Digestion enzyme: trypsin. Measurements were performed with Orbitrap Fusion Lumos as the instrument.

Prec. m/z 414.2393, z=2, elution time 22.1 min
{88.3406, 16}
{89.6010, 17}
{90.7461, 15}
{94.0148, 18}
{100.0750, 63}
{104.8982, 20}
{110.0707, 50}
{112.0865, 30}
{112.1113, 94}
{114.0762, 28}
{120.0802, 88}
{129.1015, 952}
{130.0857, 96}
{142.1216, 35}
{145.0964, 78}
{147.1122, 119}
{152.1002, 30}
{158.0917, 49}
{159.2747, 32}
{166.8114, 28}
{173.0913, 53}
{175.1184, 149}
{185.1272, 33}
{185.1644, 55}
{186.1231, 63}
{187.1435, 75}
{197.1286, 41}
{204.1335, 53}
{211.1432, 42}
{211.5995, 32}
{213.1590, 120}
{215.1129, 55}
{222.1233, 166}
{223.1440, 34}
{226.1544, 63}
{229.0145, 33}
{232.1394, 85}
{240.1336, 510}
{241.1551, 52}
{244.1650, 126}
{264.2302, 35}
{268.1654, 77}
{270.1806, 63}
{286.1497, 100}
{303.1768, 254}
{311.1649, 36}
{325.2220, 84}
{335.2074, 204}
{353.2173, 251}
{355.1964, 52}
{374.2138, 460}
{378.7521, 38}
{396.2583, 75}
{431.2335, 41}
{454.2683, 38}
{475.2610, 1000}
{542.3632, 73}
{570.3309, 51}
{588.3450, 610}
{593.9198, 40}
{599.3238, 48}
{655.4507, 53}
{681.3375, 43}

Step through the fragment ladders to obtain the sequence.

Precursor at m/z 414.2393 and 2+, hence neutral mass 826.464 Da.

y-ion series, C-terminus onward, starting at 19.018 (water plus a proton):
y1 175.1184: +156.1006 = R
y2 232.1394: +57.0210 = G
y3 303.1768: +71.0374 = A
y4 374.2138: +71.0370 = A
y5 475.2610: +101.0472 = T
y6 588.3450: +113.0840 = L/I
Last y ion to whole peptide (MH+): 239.13 = unidentified residues

Here is the b series, read from the N-terminus and starting from a proton (1.007):
b(n) 240.1336: +239.1263 = unidentified residues
b(n) 353.2173: +113.0837 = L/I
b(n) 454.2683: +101.0510 = T

That gives [gap 239.1263]LTAAGR; these steps do not settle the rest. L is written for L/I.

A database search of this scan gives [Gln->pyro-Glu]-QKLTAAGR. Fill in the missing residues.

[Gln->pyro-Glu]-QK accounts for the 239.1263 gap (calc. 239.127).
Total: 826.466 Da calculated, 826.464 Da from the precursor.

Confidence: confident
What each peak is: {"112.0865": "imm(R-NH3)", "145.0964": "int TA-CO", "158.0917": "y1-NH3", "173.0913": "int TA", "175.1184": "y1", "215.1129": "y2-NH3", "222.1233": "b2-H2O", "232.1394": "y2", "240.1336": "b2", "286.1497": "y3-NH3", "303.1768": "y3", "325.2220": "a3", "335.2074": "b3-H2O", "353.2173": "b3", "374.2138": "y4", "454.2683": "b4", "475.2610": "y5", "570.3309": "y6-H2O", "588.3450": "y6"}